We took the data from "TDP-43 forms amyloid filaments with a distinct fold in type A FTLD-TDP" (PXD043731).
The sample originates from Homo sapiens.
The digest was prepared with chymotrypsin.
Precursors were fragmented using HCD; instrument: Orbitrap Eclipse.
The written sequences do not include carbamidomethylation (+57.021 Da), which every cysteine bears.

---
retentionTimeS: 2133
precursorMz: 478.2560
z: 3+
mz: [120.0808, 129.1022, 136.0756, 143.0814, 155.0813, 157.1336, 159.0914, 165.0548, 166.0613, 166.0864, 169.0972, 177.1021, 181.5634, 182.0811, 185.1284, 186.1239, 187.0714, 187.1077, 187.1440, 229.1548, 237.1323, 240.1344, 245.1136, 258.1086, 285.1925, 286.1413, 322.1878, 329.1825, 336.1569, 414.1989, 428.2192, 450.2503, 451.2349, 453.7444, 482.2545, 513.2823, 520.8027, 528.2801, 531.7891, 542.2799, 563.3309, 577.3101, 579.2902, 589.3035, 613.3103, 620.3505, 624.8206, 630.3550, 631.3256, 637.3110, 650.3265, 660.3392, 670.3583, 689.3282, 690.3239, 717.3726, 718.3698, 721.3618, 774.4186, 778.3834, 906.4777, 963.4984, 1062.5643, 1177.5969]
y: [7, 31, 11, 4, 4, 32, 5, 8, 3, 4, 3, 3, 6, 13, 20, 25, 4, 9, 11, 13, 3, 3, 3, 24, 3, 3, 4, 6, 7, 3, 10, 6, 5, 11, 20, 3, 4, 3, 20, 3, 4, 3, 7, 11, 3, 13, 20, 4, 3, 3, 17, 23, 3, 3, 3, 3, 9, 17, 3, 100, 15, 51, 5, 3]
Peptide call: LAADVGKGAAQREF
Conf.: 0.99
Mods: none | Elemental formula: C62H101N19O20 | Calculated monoisotopic mass: 1431.7470 Da | Intensity explained: 66% | Bonds covered: 12 of 13 | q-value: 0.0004 | Protein match: ADP/ATP translocase 1 (SLC25A4, P12235) | Position in protein: 141-154 | Organism: Homo sapiens | Precursor neutral mass: 1431.746 Da | Residues the ladder does not order: R12-E13
Labelled peaks:
- y7+, 778.3834
- y9+, 963.4984
- a2+, 157.1336
- internal GK, 186.1239
- internal AAD, 258.1086
- y13++, 660.3392
- b2+, 185.1284
- y12++, 624.8206
- y9++, 482.2545
- y10++, 531.7891
- y5+, 650.3265
- y6+, 721.3618
- y8+, 906.4777
- y11++, 589.3035
- y8++, 453.7444
- immonium F, 120.0808
- y4+, 579.2902
- y10+, 1062.5643
- y3+, 451.2349
- internal AA, 143.0814
- y1+, 166.0864
- internal AD, 187.0714
- y11+, 1177.5969
- internal ADV, 286.1413
- internal VGK, 285.1925